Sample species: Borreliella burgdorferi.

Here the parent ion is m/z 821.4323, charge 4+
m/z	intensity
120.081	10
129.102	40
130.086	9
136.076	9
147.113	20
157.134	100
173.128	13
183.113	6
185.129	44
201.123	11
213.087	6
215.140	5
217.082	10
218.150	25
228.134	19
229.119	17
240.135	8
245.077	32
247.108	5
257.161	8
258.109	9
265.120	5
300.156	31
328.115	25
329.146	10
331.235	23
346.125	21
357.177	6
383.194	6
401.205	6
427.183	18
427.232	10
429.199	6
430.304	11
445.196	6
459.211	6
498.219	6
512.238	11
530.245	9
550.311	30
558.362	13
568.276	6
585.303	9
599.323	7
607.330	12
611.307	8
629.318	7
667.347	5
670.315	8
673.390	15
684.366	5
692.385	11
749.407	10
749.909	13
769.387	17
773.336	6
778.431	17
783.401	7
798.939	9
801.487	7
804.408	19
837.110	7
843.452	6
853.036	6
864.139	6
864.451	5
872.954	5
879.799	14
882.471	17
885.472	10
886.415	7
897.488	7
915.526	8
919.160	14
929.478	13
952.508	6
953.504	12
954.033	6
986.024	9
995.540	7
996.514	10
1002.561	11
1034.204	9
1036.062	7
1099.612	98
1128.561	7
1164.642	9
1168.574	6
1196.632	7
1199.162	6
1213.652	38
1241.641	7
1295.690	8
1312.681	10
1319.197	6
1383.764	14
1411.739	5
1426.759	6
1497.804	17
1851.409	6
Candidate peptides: {"ALDETVQEAQKVLNM(ox)VNGLNPSNKDQVLAK": "very high, 99%"}
Modifications: oxidation on M15; Calculated monoisotopic mass: 3281.6926 Da; Mass error: +2.3 ppm; Intensity explained: 68%; Bonds covered: 21 of 29; Measured neutral mass: 3281.700 Da
Fragment annotation:
* 157.134 = a2+
* 1099.612 = y10+
* 185.129 = b2+
* 129.102 = y1-H2O+
* 245.077 = int(DE)
* 300.156 = b3+
* 550.311 = y10++
* 218.150 = y2+
* 328.115 = int(DET-H2O)
* 331.235 = y3+
* 346.125 = int(DET)
* 147.113 = y1+
* 228.134 = int(VQ)
* 229.119 = int(LD)
* 1497.804 = y14+
* 673.390 = y6+
* 1383.764 = y13+
* 749.909 = y14++ isotope
* 558.362 = y5+
* 929.478 = y17++
* 692.385 = y13++
* 430.304 = y4+
* 201.123 = y2-NH3+
* 512.238 = b5-H2O+
* 1002.561 = y9+
* 885.472 = y24+++
* 217.082 = int(DE-CO)
* 1312.681 = b12+
* 329.146 = int(QEA)
* 749.407 = y14++
* 427.232 = int(PSNK)
* 258.109 = int(QE)
* 798.939 = y15++
* 130.086 = y1-NH3+
* 986.024 = y18++
* 530.245 = b5+
* 670.315 = int(PSNKDQ)
* 611.307 = b6-H2O+
* 257.161 = int(QK)
* 915.526 = y8+
* 1196.632 = y11-NH3+
* 801.487 = y7+
* 629.318 = b6+
* 897.488 = y17-CH4SO++
* 886.415 = b8+
* 401.205 = a4+
* 1319.197 = y24-NH3++
* 459.211 = int(LDET)
* 954.033 = y18-CH4SO++
* 357.177 = int(VQE)
* 1199.162 = y22++
* 429.199 = b4+
* 445.196 = int(DETV)
* 247.108 = int(M(ox)V)